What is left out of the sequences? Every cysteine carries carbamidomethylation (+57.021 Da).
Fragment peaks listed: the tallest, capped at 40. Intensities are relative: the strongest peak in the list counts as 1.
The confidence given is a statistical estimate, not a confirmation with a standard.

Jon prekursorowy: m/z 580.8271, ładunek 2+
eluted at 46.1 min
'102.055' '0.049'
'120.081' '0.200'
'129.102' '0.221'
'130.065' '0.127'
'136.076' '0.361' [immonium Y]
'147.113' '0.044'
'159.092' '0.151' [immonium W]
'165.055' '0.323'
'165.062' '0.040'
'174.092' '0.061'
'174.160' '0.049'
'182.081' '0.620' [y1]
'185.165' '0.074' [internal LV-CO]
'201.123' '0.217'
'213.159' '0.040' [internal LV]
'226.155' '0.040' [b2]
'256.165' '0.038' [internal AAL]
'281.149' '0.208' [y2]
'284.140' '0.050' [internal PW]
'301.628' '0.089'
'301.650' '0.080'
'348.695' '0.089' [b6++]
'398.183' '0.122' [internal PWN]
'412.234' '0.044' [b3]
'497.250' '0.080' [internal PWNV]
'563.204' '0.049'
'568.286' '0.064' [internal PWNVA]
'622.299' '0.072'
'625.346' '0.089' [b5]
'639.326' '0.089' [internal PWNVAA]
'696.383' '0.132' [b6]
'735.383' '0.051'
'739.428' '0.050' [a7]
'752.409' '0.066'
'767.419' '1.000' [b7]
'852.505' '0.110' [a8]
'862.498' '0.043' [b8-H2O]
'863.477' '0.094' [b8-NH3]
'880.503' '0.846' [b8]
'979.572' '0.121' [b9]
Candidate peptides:
1) KPWNVAALVY (very high, 99%)
Modifications: none
Calculated mass: 1159.6390 Da
Intensity explained: 72%
Cleavages seen: 7 of 9
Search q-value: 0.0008
Precursor neutral mass: 1159.640 Da
Specificity: one end was not made by the enzyme

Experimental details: Source organism: Xenopus laevis. Recorded for this sample: material: calvaria bone (frontoparietal); time: stage NF60 (metamorphic tadpole). Proteolysis: trypsin. Spectra were recorded on Q Exactive HF-X using HCD fragmentation.